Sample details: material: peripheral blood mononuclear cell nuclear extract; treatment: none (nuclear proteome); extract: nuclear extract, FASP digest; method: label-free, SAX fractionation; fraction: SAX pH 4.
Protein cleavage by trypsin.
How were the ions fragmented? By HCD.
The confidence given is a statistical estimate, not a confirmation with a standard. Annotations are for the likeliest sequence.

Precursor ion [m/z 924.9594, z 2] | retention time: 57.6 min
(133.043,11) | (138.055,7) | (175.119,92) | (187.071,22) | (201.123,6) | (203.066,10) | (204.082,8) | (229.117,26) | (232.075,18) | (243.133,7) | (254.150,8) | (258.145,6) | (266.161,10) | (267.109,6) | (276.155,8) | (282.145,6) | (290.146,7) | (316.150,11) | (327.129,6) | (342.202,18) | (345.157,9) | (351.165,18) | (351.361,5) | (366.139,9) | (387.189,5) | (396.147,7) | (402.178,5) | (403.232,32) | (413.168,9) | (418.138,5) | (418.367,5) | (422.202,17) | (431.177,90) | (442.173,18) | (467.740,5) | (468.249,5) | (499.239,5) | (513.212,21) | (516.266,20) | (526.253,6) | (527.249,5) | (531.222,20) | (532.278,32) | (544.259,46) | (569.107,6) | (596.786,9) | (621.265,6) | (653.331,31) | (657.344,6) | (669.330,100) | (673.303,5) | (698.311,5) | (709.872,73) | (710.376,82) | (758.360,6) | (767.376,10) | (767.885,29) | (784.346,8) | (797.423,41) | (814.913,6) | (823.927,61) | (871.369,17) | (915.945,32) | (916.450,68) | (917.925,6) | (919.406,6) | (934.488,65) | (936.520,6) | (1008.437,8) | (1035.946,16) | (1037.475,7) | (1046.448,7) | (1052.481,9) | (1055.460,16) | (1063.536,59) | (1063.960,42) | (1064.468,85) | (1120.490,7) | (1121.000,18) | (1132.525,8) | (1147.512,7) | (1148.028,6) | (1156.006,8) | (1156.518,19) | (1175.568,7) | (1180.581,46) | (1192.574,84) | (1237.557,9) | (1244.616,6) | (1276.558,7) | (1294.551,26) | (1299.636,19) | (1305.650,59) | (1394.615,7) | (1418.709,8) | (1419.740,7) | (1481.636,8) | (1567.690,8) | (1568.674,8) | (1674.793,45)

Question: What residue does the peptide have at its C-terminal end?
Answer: Arginine, written R.

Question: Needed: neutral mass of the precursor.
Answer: M = (m/z − 1.00728) × 2 = 1847.904 Da.

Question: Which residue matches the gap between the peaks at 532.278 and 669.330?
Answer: They sit 137.052 apart, and that matches histidine (H) (residue mass 137.059).

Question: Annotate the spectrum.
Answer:
* 175.119 = y1 +R
* 290.146 = y2 +D
* 403.232 = y3 +L
* 532.278 = y4 +E
* 669.330 = y5 +H
* 797.423 = y6 +K
* 934.488 = y7 +H
* 467.740 = y7++
* 1063.536 = y8 +E
* 1192.574 = y9 +E
* 596.786 = y9++
* 1305.650 = y10 +L
* 653.331 = y10++
* 709.872 = y11++ +L
* 767.376 = y12++ +D
* 823.927 = y13++ +I
* 203.066 = b2 +SD
* 316.150 = b3 +I
* 431.177 = b4 +D
* 544.259 = b5 +L
* 657.344 = b6 +L
* 1052.481 = b9 +EEH
* 1180.581 = b10 +K
* 1674.793 = b14
* 814.913 = y13-H2O++
* 413.168 = b4-H2O
* 526.253 = b5-H2O
* 1299.636 = b11-H2O
* 516.266 = a5
* 915.945 = precursor-H2O++
* 916.450 = precursor-NH3++
* 201.123 = internal DI-CO
* 229.117 = internal DI
* 243.133 = internal LE
* 266.161 = internal HK
* 267.109 = internal EH
* 342.202 = internal IDL
* 710.376 = y11++ 13C

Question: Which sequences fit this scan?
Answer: SDIDLLEEHKHELDR (high, 99%)

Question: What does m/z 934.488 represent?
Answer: The ion at m/z 934.488 is y7, corresponding to the last 7 residues (HKHELDR), charge 1+.